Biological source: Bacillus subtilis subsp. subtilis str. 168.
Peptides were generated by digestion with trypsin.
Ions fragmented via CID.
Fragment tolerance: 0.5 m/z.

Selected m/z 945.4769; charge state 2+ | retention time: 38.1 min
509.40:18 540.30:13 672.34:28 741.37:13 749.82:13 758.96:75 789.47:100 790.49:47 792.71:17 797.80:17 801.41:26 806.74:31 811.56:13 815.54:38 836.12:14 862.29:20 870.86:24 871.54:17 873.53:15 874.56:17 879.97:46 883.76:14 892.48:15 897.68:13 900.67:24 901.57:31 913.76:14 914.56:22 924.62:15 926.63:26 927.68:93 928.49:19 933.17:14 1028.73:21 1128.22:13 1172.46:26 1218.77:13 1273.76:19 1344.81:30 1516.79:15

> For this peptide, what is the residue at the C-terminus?
Leucine or isoleucine (L/I)

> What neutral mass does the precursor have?
The neutral mass is 1888.939 Da, from (m/z − 1.00728) × 2.

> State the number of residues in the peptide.
18 residues.

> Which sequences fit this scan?
PKVALYNQNGSTAGDIEL
Estimated confidence: almost certain, 99%

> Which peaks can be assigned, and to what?
509.40: b5
672.34: b6
758.96: b15^2+
815.54: b16^2+
862.29: y9
879.97: b17^2+
914.56: b8
1028.73: b9
1172.46: b11
1218.77: y12
1273.76: b12
1344.81: b13
1516.79: b15

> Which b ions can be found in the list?
b5, b6, b8, b9, b11, b12, b13, b15, b16 and b17.